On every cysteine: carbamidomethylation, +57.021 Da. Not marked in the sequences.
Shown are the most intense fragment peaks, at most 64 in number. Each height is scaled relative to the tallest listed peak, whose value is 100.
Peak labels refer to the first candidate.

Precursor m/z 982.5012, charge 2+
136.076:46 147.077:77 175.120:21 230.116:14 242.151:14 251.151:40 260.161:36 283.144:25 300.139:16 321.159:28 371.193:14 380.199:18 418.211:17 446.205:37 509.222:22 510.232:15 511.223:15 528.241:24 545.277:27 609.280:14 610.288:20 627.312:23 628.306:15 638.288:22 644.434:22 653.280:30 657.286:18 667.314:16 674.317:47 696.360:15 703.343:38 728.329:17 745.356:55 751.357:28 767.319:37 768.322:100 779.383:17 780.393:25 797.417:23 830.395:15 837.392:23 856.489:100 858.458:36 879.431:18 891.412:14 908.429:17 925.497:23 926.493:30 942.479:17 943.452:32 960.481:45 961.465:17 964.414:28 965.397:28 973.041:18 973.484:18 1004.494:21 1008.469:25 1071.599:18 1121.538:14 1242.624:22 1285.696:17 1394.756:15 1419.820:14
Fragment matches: Imm-Y = 136.076, y1 = 147.077, y2-H2O = 242.151, y2 = 260.161, int. YPAN = 446.205, b5-H2O = 510.232, b5-NH3 = 511.223, b5 = 528.241, int. PANYV = 545.277, b6-NH3 = 610.288, b6 = 627.312, b7-NH3 = 667.314, int. PANYVE = 674.317, b8-NH3 = 780.393, b8 = 797.417, b9-H2O = 942.479, b9-NH3 = 943.452, b9 = 960.481, prec-H2O 2+ = 973.484, y9 = 1004.494, b12 = 1242.624
Leading candidate: LDNGQVGLYPANYVEAIQ
Chance of being right: 0.90
Elemental formula: C88H134N22O29; Calculated mass: 1962.9687 Da; Precursor mass error: +9.7 ppm; Share of listed intensity explained: 35%; Source protein: Protein kinase C and casein kinase substrate in neurons protein 2 (PACSIN2, Q9UNF0); Residues: 469-486; Neutral mass: 1962.988 Da; Residues whose order the peaks leave open: L1-Q5, G7-L8, P10-N12, Y13-A16

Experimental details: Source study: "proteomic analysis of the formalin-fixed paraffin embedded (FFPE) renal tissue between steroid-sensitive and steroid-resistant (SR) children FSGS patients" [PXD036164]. The sample is from Homo sapiens. Recorded for this sample: material: kidney biopsy, formalin-fixed paraffin-embedded; clinical group: focal segmental glomerulosclerosis (children). Enzymatic digestion was performed using trypsin. Mass spectrometer: Q Exactive HF. Fragmentation method: HCD.